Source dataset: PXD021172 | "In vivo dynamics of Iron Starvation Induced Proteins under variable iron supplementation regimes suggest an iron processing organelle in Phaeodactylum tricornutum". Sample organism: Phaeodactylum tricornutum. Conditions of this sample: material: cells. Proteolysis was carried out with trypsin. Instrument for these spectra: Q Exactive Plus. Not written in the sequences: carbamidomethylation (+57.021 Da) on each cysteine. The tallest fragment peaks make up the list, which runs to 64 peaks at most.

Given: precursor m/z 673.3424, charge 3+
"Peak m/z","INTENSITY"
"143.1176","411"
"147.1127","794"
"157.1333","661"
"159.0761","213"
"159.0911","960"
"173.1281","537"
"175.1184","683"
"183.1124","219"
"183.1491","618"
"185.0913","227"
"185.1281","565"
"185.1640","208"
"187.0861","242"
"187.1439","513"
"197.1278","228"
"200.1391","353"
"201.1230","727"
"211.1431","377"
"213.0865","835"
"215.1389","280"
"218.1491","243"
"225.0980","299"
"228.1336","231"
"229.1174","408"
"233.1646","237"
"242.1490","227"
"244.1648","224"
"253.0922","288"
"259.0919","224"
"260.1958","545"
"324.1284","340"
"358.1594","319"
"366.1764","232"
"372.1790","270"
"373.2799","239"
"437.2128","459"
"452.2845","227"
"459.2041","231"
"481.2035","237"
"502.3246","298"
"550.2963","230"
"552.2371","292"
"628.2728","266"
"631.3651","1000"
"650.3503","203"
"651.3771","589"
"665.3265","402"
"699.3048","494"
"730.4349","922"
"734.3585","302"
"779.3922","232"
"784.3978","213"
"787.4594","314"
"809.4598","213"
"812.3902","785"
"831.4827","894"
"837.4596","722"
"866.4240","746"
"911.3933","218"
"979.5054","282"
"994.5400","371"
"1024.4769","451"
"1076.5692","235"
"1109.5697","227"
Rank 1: IAN[+0.9840]HIDFPDYTVEELLK
Conf.: fairly high
Mods: deamidation on N3 | Precursor error: +0.5 ppm | Matched intensity: 43% | Cleavages seen: 14 of 16 | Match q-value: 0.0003 | Species: Phaeodactylum tricornutum | Measured neutral mass: 2017.005 Da
Matched peaks: y5 (631.37), y6 (730.43), y7 (831.48), y1 (147.11), b7 (812.39), a2 (157.13), b2 (185.13), y2 (260.20), y3++ (187.14), b4 (437.21), b9 (1024.48), b6 (665.33), y8 (994.54), internal AN[+0.9840]H (324.13), internal VEE (358.16), y4 (502.32), internal EEL (372.18), y3 (373.28), internal N[+0.9840]HID (481.20), internal N[+0.9840]HI (366.18), internal TVEE (459.20), b5 (550.30), y9 (1109.57), a7 (784.40)